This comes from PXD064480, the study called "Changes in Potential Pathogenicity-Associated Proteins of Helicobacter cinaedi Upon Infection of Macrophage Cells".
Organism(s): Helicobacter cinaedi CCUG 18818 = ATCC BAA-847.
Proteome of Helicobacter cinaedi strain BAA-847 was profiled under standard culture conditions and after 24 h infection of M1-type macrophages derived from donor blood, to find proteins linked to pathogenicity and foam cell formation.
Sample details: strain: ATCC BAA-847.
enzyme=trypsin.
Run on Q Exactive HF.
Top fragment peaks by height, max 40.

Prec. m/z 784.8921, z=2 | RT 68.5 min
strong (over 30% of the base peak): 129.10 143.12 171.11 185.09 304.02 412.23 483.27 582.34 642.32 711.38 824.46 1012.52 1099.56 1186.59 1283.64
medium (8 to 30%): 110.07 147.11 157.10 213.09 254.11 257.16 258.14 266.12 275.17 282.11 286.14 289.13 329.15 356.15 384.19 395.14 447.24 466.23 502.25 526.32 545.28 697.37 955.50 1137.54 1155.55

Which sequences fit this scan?
  GIDPSSGMLEVAHQK, secure

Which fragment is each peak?
110.07 [imm. H], 129.10 [y1-H2O], 143.12 [a2], 147.11 [y1], 157.10 [int(PS-CO)], 171.11 [b2], 185.09 [int(PS)], 213.09 [int(DP)], 257.16 [y2-H2O], 258.14 [a3], 266.12 [int(HQ)], 275.17 [y2], 286.14 [b3], 329.15 [int(PSSG)], 412.23 [y3], 483.27 [y4], 582.34 [y5], 642.32 [y12^2], 711.38 [y6], 824.46 [y7], 955.50 [y8], 1012.52 [y9], 1099.56 [y10], 1186.59 [y11], 1283.64 [y12]

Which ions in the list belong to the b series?
b2 and b3.

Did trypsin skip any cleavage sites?
None present.